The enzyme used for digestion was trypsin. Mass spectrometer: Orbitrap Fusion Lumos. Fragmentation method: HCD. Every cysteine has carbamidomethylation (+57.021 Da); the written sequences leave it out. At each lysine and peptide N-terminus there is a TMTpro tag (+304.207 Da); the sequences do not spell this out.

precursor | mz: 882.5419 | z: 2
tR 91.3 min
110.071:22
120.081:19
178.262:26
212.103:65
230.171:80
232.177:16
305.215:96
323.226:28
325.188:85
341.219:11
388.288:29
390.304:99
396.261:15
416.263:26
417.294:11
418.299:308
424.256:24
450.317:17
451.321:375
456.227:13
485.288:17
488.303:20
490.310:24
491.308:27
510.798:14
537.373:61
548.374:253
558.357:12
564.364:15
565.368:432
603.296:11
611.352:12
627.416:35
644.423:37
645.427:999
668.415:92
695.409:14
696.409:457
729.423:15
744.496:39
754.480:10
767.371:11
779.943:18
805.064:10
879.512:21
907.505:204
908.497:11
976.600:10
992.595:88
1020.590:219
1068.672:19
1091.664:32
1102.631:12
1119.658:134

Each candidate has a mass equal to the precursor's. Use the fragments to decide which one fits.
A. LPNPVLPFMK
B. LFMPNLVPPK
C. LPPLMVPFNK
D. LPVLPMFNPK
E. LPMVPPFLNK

Answer: B

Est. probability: 0.99
Explained peaks: 120.081 [imm(F)] | 212.103 [internal-PN] | 305.215 [cleaved tag] | 325.188 [internal-PNL] | 390.304 [a1+] | 418.299 [b1+] | 424.256 [internal-PNLV] | 451.321 [y1+] | 456.227 [internal-MPNL] | 537.373 [a2+] | 548.374 [y2+] | 565.368 [b2+] | 627.416 [y3-H2O+] | 645.427 [y3+] | 668.415 [a3+] | 696.409 [b3+] | 744.496 [y4+] | 879.512 [a5+] | 907.505 [b5+] | 992.595 [a6+] | 1020.590 [b6+] | 1068.672 [y7+] | 1091.664 [a7+] | 1102.631 [b7-NH3+] | 1119.658 [b7+]